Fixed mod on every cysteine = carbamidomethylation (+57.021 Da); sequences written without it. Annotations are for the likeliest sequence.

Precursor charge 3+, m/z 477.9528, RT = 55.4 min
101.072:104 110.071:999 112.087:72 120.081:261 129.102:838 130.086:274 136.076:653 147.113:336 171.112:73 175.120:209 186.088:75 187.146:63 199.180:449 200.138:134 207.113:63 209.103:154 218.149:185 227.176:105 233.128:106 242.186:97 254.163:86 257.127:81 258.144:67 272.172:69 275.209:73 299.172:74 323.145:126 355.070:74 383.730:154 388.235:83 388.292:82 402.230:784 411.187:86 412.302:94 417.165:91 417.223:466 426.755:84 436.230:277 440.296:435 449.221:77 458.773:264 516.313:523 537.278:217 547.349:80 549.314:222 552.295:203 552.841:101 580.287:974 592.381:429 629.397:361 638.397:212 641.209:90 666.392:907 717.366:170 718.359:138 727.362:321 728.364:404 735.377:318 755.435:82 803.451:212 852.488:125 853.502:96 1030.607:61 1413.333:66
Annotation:
immonium H 110.071
b6 666.392
y1-H2O 129.102
b7++ 402.230
y5 516.313
b4 440.296
y6 629.397
y1 147.113
y1-NH3 130.086
b8++ 458.773
a6 638.397
b7 803.451
y2 218.149
y7++ 383.730
y2-H2O 200.138
immonium Q 101.072
a4 412.302
internal IGQ 299.172
immonium R-NH3 112.087
Assignment: RLGLPEHIIGQAK (0.99)
PTMs: none; Theoretical neutral mass: 1430.8358 Da; Precursor error: +0.5 ppm; Explained intensity: 46%; Bonds covered: 6 of 12; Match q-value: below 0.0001; Organism: Bacillus atrophaeus; Precursor neutral mass: 1430.837 Da; Stretches of unproven order: R1-L4, P5-E6, I9-Q11
Likely interfering peptide: AHNILM(ox)PTFSQR (3+, m/z 477.58): y1 175.120, b2 209.103, b3 323.145, b4 436.230, y4 537.278, b5 549.314, y6 735.377

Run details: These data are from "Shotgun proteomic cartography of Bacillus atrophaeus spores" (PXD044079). The sample comes from Bacillus atrophaeus ATCC 9372. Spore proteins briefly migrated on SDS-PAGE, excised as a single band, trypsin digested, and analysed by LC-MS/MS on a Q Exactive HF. Sample conditions: strain: ATCC 9372; material: spores; extract: SDS-PAGE single band, trypsin digest. Digestion enzyme: trypsin. Which instrument? Q Exactive HF.